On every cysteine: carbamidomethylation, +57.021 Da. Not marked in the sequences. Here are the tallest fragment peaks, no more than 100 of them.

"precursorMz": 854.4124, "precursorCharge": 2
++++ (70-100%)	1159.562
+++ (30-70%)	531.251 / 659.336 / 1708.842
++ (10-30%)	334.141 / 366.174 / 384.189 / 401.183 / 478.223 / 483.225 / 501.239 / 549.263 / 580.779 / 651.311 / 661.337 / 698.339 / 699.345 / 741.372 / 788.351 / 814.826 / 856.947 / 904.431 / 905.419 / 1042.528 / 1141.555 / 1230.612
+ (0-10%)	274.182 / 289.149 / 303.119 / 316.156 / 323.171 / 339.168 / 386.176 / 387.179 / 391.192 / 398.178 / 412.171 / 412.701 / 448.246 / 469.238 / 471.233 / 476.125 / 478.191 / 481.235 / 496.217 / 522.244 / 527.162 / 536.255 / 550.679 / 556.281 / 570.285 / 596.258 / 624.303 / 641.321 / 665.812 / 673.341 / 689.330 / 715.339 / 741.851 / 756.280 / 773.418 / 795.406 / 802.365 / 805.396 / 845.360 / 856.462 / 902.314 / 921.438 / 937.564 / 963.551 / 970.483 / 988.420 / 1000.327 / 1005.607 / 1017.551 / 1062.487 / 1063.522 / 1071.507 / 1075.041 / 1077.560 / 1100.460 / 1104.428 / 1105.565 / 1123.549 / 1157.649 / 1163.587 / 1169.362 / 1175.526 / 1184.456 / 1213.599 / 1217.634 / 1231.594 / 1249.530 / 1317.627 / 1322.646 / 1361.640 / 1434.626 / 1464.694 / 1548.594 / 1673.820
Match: GSVFSAPSASGTPNKETA
Assignment confidence: 90%
Modifications: none
Theoretical neutral mass: 1706.8111 Da
Mass error: -0.5 ppm
Matched intensity: 31%
Bonds covered: 8 of 17
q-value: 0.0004
From protein: Caldesmon 1 (Cald1, E9QA15)
Protein positions: 694-711
Species: Mus musculus
Observed mass: 1706.810 Da
Termini: one end was not made by the enzyme
Order taken from the database: G1-V3, S8-A9, S10-T12, P13-N14, K15-A18
Fragment matches: 1159.562 y12; 659.336 y6; 531.251 b6-H2O; 549.263 b6; 1141.555 y12-H2O; 1230.612 y13; 478.223 b5; 904.431 y9; 570.285 int(PNKET); 1062.487 y11; 1464.694 y15; 715.339 b8-H2O; 391.192 b4; 641.321 y6-H2O; 448.246 y4; 469.238 int(PNKE); 1317.627 y14

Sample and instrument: Sample origin: Mus musculus. Recorded for this sample: material: sperm from caudal epididymis; time: 8 weeks old; multiplexed genotypes: Tmem232 knockout and wild type. The protein sample was treated with trypsin for digestion. MS used: timsTOF Pro. Fragment peaks have been charge-reduced to 1+ wherever their charge could be determined.